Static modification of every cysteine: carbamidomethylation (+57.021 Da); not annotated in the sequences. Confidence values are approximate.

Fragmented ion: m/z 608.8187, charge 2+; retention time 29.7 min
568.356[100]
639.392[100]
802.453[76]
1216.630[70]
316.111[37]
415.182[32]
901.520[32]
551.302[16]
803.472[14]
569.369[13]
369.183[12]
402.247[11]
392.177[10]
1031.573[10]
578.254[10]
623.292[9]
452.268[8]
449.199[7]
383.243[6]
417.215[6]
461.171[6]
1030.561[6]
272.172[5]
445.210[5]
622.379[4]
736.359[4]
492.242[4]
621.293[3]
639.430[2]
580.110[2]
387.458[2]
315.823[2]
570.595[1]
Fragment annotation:
272.172 → y2
316.111 → b3
383.243 → y3-NH3
392.177 → internal-EVY
415.182 → b4
551.302 → y10++
568.356 → y5
578.254 → b5
622.379 → y6-NH3
639.392 → y6
802.453 → y7
901.520 → y8
1030.561 → y9
1216.630 → precursor
Potential peptides:
  DAEVYAPAKPR: confident
Molecular formula: C54H85N15O17
Monoisotopic mass: 1215.6248 Da
Precursor error: -1.6 ppm
Cleavages seen: 7 of 10
Protein match: Starch-binding associating with outer membrane (SAMN05444388_102377, A0A1M5J402)
Organism: Flavobacterium johnsoniae
Cleavage: one end was not made by the enzyme
Order not fixed by the main ion series: P7-K9, P10-R11

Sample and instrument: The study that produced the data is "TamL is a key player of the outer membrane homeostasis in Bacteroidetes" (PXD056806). The sample comes from Flavobacterium johnsoniae. The sample: medium: CYE medium. Digested with trypsin. The measurements were made on timsTOF Pro.